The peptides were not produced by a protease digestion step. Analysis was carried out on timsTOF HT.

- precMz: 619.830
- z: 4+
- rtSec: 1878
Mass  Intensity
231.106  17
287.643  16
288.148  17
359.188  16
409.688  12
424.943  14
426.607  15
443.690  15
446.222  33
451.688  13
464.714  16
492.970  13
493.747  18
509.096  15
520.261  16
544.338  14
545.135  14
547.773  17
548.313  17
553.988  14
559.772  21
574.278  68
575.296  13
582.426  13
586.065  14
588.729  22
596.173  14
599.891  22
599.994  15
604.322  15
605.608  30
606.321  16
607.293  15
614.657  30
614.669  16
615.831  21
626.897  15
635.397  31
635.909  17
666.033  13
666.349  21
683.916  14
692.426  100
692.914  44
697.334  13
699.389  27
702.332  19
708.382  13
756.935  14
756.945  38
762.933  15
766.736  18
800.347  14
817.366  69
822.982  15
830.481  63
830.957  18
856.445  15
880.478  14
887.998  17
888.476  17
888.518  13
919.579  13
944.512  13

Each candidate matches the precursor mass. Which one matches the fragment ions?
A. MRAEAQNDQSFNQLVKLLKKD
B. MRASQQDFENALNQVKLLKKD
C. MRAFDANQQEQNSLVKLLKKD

MRASQQDFENALNQVKLLKKD, labeled B. Ion types: b and y; matched: 4 for A, 14 for B and 3 for C.

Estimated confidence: 0.99
Ions assigned: {"y10++": 599.891, "y11++": 635.397, "y12++": 692.426, "y13++": 756.945, "y14++": 830.481, "y14+++": 553.988, "y15++": 887.998, "b2": 288.148, "b3": 359.188, "b4": 446.222, "b5": 574.278, "b5++": 287.643, "b6": 702.332, "b7": 817.366, "y11-NH3++": 626.897, "y12-NH3++": 683.916, "b7-NH3": 800.347}